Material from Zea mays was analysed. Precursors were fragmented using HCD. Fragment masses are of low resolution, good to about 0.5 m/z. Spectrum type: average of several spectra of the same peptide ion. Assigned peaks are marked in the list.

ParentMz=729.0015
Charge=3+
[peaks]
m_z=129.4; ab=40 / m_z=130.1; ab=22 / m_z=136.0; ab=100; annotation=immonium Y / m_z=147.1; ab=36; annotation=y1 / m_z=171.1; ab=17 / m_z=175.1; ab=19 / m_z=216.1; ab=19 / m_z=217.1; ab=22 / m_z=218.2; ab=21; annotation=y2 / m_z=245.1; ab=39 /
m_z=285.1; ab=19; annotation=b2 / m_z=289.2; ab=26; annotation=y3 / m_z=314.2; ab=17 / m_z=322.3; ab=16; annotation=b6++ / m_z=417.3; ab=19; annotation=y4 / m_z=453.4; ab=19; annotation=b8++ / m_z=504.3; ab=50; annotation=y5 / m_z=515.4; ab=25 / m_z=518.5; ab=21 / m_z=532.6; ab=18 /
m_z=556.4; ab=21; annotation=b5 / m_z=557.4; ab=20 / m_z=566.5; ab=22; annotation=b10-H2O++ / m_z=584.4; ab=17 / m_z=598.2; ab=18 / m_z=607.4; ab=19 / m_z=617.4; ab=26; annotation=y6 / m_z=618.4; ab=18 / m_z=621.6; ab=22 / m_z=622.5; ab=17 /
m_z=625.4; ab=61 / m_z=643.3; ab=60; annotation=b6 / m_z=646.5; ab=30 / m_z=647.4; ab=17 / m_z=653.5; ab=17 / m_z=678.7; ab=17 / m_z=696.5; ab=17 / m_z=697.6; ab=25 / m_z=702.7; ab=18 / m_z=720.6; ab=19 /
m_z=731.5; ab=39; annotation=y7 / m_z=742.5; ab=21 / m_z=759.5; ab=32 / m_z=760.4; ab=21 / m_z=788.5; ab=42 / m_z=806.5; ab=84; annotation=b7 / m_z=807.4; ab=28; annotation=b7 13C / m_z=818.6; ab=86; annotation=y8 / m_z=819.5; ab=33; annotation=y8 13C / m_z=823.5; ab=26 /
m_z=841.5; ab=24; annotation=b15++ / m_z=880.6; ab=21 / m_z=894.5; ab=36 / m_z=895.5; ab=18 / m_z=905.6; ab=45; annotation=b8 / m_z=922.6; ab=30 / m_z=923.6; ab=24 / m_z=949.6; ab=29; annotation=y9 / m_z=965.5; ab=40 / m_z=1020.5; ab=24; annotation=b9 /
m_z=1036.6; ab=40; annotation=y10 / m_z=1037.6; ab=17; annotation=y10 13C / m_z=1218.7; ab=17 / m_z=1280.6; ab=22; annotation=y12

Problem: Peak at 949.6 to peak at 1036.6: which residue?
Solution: Spacing 87.0 -> serine (S), residue mass 87.0.

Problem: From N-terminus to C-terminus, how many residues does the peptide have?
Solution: Length: 20 residues.

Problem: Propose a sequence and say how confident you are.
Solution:
* HM[+15.9949]VTASYVDESMSNLSQAAK: 99%

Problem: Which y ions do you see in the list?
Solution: y1, y2, y3, y4, y5, y6, y7, y8, y9, y10 and y12.

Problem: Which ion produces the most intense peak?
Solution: m/z 136.0 is immonium Y: the immonium ion of tyrosine.